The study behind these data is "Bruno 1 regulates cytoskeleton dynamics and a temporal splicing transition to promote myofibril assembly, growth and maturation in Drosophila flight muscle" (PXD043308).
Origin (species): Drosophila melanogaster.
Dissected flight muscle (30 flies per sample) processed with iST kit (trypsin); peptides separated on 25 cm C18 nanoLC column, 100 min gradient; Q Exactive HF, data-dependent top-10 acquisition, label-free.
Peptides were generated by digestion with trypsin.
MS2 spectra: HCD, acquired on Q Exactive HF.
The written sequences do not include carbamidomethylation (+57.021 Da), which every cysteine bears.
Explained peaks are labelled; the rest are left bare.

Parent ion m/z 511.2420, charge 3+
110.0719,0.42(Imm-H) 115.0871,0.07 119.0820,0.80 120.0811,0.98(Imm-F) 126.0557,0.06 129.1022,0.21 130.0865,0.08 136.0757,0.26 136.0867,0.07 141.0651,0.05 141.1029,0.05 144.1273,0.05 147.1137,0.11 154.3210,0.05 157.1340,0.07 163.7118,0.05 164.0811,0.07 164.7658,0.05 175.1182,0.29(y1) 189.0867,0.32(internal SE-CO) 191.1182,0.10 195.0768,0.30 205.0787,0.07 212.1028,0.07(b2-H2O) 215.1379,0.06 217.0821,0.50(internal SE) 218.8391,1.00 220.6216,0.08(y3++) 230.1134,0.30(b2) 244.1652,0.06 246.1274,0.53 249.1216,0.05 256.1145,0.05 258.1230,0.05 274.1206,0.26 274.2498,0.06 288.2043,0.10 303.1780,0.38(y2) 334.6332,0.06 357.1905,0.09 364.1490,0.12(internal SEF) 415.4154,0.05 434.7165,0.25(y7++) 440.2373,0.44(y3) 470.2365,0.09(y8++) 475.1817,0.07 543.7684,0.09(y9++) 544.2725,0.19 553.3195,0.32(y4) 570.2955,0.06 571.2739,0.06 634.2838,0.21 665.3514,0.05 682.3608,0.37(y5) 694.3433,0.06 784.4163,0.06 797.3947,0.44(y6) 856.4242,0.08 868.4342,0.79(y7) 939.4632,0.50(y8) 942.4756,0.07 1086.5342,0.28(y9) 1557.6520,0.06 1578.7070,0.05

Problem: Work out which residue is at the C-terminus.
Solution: Arginine, i.e. R.

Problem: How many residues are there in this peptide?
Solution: Number of residues: 13.

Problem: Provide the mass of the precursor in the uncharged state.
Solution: Applying (m/z − 1.00728) × 3 yields 1530.704 Da.

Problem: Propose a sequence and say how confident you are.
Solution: TQSEFAADELHQR
Certainty: confident